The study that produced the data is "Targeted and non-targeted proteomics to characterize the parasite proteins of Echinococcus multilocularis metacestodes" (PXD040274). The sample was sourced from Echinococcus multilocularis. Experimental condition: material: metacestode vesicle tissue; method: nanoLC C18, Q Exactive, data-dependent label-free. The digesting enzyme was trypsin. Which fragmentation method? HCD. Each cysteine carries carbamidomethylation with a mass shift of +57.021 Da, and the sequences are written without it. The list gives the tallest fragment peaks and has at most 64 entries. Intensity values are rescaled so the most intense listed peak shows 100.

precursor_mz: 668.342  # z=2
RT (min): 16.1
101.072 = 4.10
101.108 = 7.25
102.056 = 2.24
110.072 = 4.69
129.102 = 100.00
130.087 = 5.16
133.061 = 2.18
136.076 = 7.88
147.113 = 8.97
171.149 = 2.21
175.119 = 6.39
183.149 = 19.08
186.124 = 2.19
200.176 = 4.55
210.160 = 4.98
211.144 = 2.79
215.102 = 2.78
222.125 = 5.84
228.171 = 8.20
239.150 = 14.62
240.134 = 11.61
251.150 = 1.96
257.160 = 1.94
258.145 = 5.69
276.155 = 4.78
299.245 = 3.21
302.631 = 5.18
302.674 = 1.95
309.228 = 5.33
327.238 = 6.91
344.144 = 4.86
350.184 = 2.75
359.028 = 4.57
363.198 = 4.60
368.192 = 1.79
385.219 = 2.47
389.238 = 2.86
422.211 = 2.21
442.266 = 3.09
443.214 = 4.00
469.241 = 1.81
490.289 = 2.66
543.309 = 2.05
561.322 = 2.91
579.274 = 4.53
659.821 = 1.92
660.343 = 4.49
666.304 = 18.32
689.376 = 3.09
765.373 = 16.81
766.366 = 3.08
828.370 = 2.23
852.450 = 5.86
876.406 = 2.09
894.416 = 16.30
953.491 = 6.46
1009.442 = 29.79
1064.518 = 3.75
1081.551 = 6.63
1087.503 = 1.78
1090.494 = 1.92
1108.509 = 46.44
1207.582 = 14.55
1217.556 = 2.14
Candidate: KVVDEVSSETSR
Conf.: secure
Not ruled out: none
Calculated mass: 1334.6678 Da
Intensity explained: 45%
Cleavages seen: 9 of 11
Peak identities: a(1)+ (101.108); Imm-E (102.056); y(1)+ (175.119); a(2)+ (200.176); b(2)-H2O+ (210.160); b(2)-NH3+ (211.144); internal-VD (215.102); b(2)+ (228.171); a(3)+ (299.245); b(3)-H2O+ (309.228); b(3)+ (327.238); internal-VDE (344.144); y(3)+ (363.198); b(4)+ (442.266); internal-VVDE (443.214); y(5)+ (579.274); parent-NH3++ (659.821); y(6)+ (666.304); y(7)+ (765.373); y(8)-H2O+ (876.406); y(8)+ (894.416); y(9)+ (1009.442); y(10)-H2O+ (1090.494); y(10)+ (1108.509); y(11)+ (1207.582)